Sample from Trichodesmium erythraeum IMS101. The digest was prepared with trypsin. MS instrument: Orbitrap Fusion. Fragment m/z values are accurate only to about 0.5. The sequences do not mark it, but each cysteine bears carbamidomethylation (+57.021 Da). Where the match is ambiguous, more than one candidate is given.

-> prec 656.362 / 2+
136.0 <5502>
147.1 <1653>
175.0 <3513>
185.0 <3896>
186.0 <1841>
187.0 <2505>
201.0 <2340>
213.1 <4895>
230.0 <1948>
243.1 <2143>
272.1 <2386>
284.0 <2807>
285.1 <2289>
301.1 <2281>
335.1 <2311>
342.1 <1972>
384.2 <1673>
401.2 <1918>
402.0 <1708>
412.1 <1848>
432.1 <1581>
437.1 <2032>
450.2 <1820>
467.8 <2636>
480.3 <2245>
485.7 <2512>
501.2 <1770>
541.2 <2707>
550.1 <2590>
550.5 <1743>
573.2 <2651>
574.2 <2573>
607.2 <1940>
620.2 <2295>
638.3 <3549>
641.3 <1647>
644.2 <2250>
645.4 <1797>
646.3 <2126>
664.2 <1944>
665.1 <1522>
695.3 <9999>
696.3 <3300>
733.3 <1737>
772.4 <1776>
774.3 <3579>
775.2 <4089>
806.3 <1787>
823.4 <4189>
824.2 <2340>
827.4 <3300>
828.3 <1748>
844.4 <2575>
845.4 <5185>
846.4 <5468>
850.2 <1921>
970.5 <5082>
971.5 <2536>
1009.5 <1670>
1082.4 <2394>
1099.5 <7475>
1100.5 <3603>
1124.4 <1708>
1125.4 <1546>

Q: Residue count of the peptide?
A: Residue count: 11.

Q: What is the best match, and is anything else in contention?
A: VLEFQGHNVLR 0.99

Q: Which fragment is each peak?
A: 175.0 -> y1 | 185.0 -> a2 | 213.1 -> b2 | 342.1 -> b3 | 412.1 -> y7²⁺ | 485.7 -> y8²⁺ | 501.2 -> y4 | 638.3 -> y5 | 646.3 -> a6 | 695.3 -> y6 | 696.3 -> y6 isotope | 823.4 -> y7 | 824.2 -> y7 isotope | 970.5 -> y8 | 971.5 -> y8 isotope | 1099.5 -> y9 | 1100.5 -> y9 isotope